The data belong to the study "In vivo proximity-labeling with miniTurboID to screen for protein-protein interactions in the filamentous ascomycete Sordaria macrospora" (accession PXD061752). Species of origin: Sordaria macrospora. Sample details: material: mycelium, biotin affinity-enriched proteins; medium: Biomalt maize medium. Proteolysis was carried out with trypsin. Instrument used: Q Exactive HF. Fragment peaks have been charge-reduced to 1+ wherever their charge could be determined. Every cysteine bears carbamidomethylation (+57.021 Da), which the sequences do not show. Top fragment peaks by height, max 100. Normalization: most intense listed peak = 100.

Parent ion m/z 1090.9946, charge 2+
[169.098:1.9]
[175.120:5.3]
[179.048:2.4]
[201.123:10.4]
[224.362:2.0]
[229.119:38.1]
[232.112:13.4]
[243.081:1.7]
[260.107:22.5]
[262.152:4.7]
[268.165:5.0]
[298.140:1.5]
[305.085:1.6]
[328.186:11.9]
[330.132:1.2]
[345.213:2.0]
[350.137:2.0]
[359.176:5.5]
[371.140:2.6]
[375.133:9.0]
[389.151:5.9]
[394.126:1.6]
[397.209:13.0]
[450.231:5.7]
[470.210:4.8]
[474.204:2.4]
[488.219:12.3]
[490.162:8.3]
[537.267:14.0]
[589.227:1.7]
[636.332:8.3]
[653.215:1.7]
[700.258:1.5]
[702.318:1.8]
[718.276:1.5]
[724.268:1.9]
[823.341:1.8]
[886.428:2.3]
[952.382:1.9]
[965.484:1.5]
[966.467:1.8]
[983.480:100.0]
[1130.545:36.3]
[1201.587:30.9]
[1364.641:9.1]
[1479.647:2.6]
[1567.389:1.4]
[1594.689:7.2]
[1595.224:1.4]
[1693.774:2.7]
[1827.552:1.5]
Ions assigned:
y1	175.120
y2	262.152
y4	450.231
y5	537.267
y6	636.332
y8	886.428
y9	983.480
y10	1130.545
y11	1201.587
y12	1364.641
y14	1594.689
y15	1693.774
b2	229.119
b3	328.186
b4	488.219
b6	702.318
y9-18	965.484
y9-17	966.467
b4-18	470.210
a2	201.123
int(VC-28)	232.112
int(VC)	260.107
int(VDD)	330.132
int(DYA)	350.137
int(VCV)	359.176
int(EVC-18)	371.140
int(CVD)	375.133
int(EVC)	389.151
int(DDY)	394.126
int(VCVD)	474.204
int(CVDD)	490.162
Candidate: VEVCVDDYAFPSYVSSTSR [0.99]
Modifications: only the fixed ones; Elemental formula: C95H141N23O34S; Error: +0.7 ppm; Source protein: Tricalbin (SMACR_02980, A0A8S8ZX74); Location: 960-978; Organism: Sordaria macrospora; Neutral mass: 2179.975 Da; Order not fixed by the main ion series: V1-E2, S12-Y13, S16-T17